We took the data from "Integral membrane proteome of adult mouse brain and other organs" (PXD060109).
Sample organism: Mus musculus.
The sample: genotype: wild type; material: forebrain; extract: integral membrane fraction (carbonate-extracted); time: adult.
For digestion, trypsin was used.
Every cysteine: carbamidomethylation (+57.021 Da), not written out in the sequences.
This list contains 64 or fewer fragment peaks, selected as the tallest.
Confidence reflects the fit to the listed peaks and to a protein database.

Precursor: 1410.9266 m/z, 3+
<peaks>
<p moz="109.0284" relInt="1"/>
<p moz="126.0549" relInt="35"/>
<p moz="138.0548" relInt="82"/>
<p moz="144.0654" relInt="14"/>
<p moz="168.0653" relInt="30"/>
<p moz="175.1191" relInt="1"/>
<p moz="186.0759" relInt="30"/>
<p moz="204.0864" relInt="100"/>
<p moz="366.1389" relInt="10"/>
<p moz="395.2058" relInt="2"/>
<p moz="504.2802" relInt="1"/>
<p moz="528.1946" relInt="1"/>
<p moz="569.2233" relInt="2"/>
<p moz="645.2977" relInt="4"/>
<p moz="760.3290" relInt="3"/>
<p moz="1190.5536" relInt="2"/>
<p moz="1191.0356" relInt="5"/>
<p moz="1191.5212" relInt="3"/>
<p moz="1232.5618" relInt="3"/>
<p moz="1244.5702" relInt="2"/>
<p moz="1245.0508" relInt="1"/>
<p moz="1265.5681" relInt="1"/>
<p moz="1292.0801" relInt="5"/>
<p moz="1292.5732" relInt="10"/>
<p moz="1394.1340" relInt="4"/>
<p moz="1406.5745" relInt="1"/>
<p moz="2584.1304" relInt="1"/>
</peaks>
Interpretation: FKLDWLGNCSGLNDDSYGYR, glycosylated (about 1851 Da of glycan, composition uncertain) 90%
Peak labels:
m/z 138.0548: HexNAc fragment
m/z 144.0654: HexNAc fragment
m/z 168.0653: HexNAc-2H2O
m/z 175.1191: y1
m/z 186.0759: HexNAc-H2O
m/z 204.0864: HexNAc
m/z 366.1389: HexHexNAc
m/z 395.2058: y3
m/z 504.2802: b4
m/z 528.1946: Hex2HexNAc
m/z 645.2977: y5
m/z 760.3290: y6
m/z 1190.5536: Y0(2+)
m/z 1292.0801: Y1(2+)
m/z 1292.5732: Y1(2+)+i
m/z 1406.5745: y12